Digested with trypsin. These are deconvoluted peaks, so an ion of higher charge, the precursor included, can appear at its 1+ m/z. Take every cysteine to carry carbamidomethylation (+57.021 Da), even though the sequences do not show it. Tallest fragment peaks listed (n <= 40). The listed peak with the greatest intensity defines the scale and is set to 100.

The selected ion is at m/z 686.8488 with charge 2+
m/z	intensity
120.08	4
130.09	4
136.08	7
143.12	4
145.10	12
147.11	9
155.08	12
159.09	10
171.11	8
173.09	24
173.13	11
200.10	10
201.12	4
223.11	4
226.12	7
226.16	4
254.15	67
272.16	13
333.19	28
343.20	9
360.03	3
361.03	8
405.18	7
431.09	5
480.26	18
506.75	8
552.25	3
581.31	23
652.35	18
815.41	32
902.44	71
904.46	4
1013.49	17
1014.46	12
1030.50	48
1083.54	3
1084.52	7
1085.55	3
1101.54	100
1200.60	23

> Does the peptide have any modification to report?
No.

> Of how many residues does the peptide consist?
Peptide length = 12 residues.

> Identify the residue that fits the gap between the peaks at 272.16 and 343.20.
The match is alanine (A): gap 71.04, residue mass 71.04.

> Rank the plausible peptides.
ATVAQSYATFWK
ID confidence: firm

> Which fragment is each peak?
[(1101.54, "y9+"), (902.44, "y7+"), (254.15, "b3-H2O+"), (1030.50, "y8+"), (815.41, "y6+"), (333.19, "y2+"), (173.09, "b2+"), (1200.60, "y10+"), (581.31, "y4+"), (480.26, "y3+"), (652.35, "y5+"), (1013.49, "y8-NH3+"), (272.16, "b3+"), (155.08, "b2-H2O+"), (145.10, "a2+"), (173.13, "int. TV-CO"), (159.09, "W immonium"), (200.10, "int. AQ"), (343.20, "b4+"), (147.11, "y1+"), (506.75, "y8-H2O++"), (171.11, "int. VA"), (1084.52, "y9-NH3+"), (136.08, "Y immonium"), (130.09, "y1-NH3+"), (120.08, "F immonium"), (143.12, "int. VA-CO"), (201.12, "int. TV"), (1083.54, "y9-H2O+")]

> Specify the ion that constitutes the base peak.
The signal at m/z 1101.54 is annotated y9+: the last 9 residues (AQSYATFWK), charge 1+.

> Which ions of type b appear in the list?
b2, b3 and b4.